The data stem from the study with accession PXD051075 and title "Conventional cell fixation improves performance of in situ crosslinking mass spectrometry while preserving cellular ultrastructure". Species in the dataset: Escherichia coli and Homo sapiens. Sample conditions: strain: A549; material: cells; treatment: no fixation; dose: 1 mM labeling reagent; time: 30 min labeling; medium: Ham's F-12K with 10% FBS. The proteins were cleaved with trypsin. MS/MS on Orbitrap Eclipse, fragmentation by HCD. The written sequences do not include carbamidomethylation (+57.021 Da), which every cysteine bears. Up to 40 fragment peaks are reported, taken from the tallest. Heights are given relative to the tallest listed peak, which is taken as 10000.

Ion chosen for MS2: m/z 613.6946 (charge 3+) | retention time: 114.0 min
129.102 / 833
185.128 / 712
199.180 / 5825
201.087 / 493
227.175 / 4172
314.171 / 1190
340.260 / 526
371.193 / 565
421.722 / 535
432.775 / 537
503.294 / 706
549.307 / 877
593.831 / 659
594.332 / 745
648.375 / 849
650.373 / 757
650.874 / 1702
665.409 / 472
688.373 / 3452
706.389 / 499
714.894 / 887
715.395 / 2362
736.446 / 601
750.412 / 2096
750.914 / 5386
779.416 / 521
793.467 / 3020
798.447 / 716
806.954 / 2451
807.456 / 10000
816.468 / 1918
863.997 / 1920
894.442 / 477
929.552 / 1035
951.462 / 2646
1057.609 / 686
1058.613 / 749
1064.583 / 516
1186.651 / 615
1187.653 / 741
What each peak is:
185.128	internal LA
199.180	a2
201.087	internal AE
227.175	b2
314.171	internal LAE
340.260	b3
371.193	internal LEQ
503.294	y4
593.831	y10^2
594.332	y10^2 M+1
650.373	y11^2
688.373	y6
714.894	y12^2
750.412	y13^2
806.954	y14^2
816.468	y7
929.552	y8
1057.609	y9
1058.613	y9 M+1
1186.651	y10
1187.653	y10 M+1
Best hit: ILLAELEQLKGQGK(+56.03)SR
Est. probability: 0.85
Chemical formula: C81H143N23O25
Bond coverage: 10 of 15
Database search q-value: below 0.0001
Protein's organism: Homo sapiens
Measured neutral mass: 1838.062 Da
Residues the ladder does not order: G11-Q12, G13-R16